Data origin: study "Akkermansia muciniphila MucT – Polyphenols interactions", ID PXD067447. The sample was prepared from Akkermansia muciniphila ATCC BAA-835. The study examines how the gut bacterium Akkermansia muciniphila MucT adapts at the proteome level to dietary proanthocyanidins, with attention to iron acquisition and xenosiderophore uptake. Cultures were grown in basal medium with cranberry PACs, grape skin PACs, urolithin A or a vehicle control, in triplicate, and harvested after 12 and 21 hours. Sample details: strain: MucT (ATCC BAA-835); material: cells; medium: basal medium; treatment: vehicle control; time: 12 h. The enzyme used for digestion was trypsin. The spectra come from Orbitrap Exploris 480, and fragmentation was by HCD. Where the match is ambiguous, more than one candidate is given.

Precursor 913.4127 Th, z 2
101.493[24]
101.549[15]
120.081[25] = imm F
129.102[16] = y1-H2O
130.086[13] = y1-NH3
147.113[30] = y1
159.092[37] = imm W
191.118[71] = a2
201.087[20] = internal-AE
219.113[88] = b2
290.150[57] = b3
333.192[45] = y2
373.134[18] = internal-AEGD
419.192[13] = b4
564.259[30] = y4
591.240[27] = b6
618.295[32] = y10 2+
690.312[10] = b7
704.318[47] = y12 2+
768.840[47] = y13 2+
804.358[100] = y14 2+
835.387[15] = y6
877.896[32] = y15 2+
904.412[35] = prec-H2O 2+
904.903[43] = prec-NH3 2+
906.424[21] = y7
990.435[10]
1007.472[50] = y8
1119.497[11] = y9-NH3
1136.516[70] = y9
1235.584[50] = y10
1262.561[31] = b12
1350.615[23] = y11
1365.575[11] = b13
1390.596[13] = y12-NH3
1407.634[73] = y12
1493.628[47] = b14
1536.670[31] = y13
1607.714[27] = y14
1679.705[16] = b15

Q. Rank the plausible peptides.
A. AFAEGDVETARDCQWK
ID confidence: 99%

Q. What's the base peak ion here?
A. Peak at m/z 804.358, assigned y14 2+: the last 14 residues (AEGDVETARDCQWK), charge 2+.

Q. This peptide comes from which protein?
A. Dihydrodipicolinate synthetase (Amuc_1946, B2UNP3), residues 229 to 244.